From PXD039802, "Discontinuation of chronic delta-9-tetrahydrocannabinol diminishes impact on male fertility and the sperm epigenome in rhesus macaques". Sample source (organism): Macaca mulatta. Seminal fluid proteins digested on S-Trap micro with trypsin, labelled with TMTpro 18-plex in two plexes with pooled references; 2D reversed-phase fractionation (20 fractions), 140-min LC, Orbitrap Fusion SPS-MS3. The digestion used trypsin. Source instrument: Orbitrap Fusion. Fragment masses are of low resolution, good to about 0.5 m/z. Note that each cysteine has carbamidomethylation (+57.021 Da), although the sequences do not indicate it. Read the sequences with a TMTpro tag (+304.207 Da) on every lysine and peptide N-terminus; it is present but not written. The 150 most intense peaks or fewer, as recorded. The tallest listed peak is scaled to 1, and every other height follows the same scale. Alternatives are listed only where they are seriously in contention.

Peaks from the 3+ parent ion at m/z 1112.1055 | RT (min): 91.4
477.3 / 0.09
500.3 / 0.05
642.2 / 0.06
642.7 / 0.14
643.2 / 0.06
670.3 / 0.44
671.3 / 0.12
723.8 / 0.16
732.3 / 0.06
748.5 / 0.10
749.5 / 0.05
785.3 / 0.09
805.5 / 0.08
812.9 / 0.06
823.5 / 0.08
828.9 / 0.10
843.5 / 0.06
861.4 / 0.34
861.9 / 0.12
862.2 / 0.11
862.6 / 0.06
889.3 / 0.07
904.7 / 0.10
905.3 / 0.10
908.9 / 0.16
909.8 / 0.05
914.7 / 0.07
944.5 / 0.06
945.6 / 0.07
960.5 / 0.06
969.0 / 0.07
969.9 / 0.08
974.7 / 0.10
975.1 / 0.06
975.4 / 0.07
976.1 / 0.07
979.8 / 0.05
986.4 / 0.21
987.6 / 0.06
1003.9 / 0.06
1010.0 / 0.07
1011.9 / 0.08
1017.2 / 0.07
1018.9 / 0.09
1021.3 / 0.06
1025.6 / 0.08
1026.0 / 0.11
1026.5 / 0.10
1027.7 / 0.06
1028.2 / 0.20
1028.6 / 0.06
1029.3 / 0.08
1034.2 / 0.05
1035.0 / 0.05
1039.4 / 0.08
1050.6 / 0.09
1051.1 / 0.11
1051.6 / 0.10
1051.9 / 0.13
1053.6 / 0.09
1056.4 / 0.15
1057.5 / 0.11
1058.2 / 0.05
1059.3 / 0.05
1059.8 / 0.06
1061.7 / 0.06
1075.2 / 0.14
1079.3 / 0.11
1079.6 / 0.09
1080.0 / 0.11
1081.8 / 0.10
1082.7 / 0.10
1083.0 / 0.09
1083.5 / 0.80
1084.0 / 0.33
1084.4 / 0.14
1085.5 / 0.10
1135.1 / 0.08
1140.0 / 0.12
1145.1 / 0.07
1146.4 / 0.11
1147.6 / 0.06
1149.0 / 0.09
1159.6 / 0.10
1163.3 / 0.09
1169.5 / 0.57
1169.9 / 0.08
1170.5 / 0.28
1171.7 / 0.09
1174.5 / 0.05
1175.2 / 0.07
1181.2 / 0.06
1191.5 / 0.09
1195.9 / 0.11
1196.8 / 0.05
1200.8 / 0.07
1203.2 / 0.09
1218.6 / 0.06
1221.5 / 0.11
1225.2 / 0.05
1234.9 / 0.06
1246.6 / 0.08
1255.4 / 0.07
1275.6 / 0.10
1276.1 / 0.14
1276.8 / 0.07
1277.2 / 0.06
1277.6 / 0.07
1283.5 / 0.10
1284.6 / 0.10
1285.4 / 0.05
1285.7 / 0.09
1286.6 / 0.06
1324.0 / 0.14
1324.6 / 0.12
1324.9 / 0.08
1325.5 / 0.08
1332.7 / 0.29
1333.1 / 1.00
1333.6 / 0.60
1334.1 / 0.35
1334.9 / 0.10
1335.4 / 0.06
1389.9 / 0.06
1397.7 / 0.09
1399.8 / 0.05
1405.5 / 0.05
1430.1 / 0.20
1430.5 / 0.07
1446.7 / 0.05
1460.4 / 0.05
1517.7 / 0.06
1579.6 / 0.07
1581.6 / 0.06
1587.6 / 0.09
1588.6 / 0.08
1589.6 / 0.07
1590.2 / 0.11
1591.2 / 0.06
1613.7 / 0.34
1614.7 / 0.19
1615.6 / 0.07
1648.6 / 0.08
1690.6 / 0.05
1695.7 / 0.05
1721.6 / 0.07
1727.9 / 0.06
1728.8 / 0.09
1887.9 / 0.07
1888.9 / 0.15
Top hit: GDWCYCHYCN[+0.9840]SELDIRDDPCCSF
Est. probability: 0.99
Elemental formula: C133[13C]7H197N35[15N]2O48S5 | Monoisotopic mass: 3333.2891 Da | Share of listed intensity explained: 36% | Backbone bonds with an ion: 15 of 22 | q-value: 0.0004 | Residues the ladder does not order: G1-D2, W3-C4, R16-D17, P19-F23
Peak assignments:
b2	477.3
y5	670.3
y5 isotope	671.3
b8++	723.8
y6	785.3
b4-H2O	805.5
b4	823.5
b10++	861.4
b11++	904.7
b5	986.4
b5 isotope	987.6
b13++	1026.0
y8-NH3	1039.4
y8	1056.4
y8 isotope	1057.5
b14++	1083.5
b15++	1140.0
b6	1146.4
b6 isotope	1147.6
y9	1169.5
b17++	1275.6
b7	1283.5
b18-H2O++	1324.0
b18++	1333.1
y11	1397.7
b8	1446.7
y13	1613.7
y13 isotope	1614.7
b10	1721.6
y14	1728.8
y15	1888.9